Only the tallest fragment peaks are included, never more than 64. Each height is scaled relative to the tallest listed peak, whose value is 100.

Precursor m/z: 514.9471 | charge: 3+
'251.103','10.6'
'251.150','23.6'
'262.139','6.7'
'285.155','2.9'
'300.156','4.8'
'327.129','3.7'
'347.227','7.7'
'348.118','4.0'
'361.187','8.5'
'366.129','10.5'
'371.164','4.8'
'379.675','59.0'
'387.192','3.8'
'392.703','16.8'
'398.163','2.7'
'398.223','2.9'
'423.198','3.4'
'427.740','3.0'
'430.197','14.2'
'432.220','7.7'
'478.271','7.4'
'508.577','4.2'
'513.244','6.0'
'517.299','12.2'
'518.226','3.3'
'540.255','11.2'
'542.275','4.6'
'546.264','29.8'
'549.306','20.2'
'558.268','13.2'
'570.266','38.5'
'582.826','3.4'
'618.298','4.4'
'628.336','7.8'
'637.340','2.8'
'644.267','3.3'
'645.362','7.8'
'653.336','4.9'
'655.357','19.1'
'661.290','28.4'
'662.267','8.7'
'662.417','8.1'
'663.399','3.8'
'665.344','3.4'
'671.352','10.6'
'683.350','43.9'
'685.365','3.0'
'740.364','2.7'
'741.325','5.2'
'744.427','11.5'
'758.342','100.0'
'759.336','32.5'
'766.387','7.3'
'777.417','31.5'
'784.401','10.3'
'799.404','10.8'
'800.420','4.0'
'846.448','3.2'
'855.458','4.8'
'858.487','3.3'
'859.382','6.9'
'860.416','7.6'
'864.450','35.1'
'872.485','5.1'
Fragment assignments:
262.139: y2
427.740: y8-H2O 2+
517.299: y5
540.255: b5-H2O
558.268: b5
628.336: y6-NH3
645.362: y6
653.336: b6-H2O
671.352: b6
744.427: y7
799.404: b7
855.458: y8-NH3
872.485: y8
Best hit: HVGYTLQVQGVVDK
Conf.: 0.90
Molecular formula: C69H111N19O21
Calculated monoisotopic mass: 1541.8202 Da
Intensity explained: 14%
Backbone bonds with an ion: 6 of 13
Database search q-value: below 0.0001
Protein: Uncharacterized protein (MXAN_4211, Q1D4N7)
Protein positions: 318-331
Protein's organism: Myxococcus xanthus
Observed mass: 1541.819 Da
Stretches of unproven order: H1-T5, G10-V12, D13-K14
Likely interfering peptide: HLFDGITPDNAGER/3 at m/z 514.58, with b2 251.150, y4 432.220, b4 513.244, y5 546.264, b5 570.266, y6 661.290, b6 683.350, y7 758.342, b7 784.401

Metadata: The sample was sourced from Myxococcus xanthus DK 1622. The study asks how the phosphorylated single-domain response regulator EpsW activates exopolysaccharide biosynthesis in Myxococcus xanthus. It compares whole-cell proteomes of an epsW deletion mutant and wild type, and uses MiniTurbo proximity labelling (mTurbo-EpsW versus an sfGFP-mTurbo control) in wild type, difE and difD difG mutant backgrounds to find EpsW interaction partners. Experimental condition: strain: DK1622 background; material: cells. The digesting enzyme was trypsin. Acquisition: HCD on Orbitrap Exploris 480.